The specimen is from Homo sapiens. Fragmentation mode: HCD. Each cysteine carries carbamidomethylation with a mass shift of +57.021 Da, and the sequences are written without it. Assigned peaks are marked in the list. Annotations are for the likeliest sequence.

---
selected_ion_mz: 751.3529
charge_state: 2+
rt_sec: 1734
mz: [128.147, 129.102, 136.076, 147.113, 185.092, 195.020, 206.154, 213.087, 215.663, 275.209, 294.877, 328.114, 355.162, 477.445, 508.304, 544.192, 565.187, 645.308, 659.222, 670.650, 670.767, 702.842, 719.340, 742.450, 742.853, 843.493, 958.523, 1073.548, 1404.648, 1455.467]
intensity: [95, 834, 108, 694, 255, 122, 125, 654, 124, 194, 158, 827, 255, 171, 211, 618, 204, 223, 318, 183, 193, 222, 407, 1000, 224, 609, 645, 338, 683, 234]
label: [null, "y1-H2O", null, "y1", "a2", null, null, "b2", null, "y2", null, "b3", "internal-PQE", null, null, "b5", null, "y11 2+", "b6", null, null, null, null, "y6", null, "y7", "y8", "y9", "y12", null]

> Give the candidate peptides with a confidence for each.
PDDTDDTPQELKK
Certainty: near certain

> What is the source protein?
Interactor protein for cytohesin exchange factors 1 (IPCEF1, Q8WWN9), residues 414 to 426; the same sequence is also encoded elsewhere (other genes: 1).